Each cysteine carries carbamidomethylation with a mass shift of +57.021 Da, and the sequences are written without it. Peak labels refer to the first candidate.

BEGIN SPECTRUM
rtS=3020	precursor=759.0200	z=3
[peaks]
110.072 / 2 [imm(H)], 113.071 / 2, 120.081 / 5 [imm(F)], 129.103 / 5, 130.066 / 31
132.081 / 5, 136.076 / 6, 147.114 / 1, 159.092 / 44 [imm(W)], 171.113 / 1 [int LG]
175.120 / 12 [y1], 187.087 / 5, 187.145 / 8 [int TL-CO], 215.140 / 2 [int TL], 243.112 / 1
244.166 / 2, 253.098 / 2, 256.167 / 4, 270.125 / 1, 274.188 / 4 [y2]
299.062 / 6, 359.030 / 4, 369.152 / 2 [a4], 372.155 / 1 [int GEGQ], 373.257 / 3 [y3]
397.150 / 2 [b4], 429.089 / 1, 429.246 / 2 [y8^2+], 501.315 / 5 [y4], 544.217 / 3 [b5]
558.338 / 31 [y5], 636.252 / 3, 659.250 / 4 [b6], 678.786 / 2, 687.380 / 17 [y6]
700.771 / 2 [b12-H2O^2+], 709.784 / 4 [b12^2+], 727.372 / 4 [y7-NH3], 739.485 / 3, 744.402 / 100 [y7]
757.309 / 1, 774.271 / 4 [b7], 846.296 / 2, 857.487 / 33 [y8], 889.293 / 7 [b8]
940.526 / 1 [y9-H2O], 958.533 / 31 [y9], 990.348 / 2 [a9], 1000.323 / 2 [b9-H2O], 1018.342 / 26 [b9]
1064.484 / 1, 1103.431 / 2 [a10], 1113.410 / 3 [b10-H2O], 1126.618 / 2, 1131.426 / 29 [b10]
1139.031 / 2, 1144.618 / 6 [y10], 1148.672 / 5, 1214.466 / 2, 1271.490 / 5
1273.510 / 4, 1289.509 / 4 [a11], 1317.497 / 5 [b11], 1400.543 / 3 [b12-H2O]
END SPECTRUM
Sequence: GDSHFDDDELWTLGEGQVVR (prob. 99%)
Calculated mass: 2274.0189 Da
Species: Homo sapiens
Stretches of unproven order: G1-H4

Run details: Material from Homo sapiens was analysed. Precursors were fragmented using HCD.